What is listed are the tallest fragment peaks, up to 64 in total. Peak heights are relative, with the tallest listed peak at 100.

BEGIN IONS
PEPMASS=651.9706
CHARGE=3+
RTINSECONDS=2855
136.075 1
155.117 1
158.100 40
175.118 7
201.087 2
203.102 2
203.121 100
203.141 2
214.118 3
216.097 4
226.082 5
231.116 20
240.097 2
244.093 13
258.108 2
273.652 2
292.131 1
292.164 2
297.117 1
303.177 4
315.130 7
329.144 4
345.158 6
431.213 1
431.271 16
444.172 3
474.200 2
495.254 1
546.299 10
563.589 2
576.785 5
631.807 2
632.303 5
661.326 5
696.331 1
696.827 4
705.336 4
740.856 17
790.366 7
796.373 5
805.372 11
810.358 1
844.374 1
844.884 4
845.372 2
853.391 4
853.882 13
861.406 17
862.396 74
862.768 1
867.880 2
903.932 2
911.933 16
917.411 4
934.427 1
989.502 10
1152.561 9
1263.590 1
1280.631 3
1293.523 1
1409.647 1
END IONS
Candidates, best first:
#1 MVNEAEQYKAEDDKQR (0.99)
Modifications: none
Calculated monoisotopic mass: 1952.8898 Da
Backbone bonds with an ion: 15 of 15
Peak annotations:
- imm Y, 136.075
- y1, 175.118
- internal EA, 201.087
- a2, 203.121
- internal VN, 214.118
- internal NE-CO, 216.097
- internal NE-H2O, 226.082
- b2, 231.116
- internal EQ-H2O, 240.097
- internal NE, 244.093
- internal EQ, 258.108
- y4^2+, 273.652
- internal QY, 292.131
- internal YK, 292.164
- internal NEA-H2O, 297.117
- y2, 303.177
- internal NEA, 315.130
- internal AEQ, 329.144
- b3, 345.158
- y3, 431.271
- internal NEAE, 444.172
- b4, 474.200
- y8^2+, 495.254
- y4, 546.299
- y9^2+, 576.785
- y10-H2O^2+, 631.807
- y10-NH3^2+, 632.303
- y5, 661.326
- y11-H2O^2+, 696.331
- y11-NH3^2+, 696.827
- y11^2+, 705.336
- y12^2+, 740.856
- y6, 790.366
- y13-H2O^2+, 796.373
- y13^2+, 805.372
- y7-NH3, 844.374
- y14-H2O^2+, 853.391
- y14-NH3^2+, 853.882
- y7, 861.406
- y14^2+, 862.396
- y15^2+, 911.933
- y8, 989.502
- y9, 1152.561
- y10-NH3, 1263.590
- y10, 1280.631

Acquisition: Source species: Trichoplax sp. H2. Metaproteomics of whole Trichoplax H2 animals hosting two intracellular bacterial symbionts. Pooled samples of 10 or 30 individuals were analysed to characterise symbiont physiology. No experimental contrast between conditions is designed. Experimental condition: material: whole animals. Peptides were generated by digestion with trypsin. Spectra from Q Exactive, fragmentation method HCD.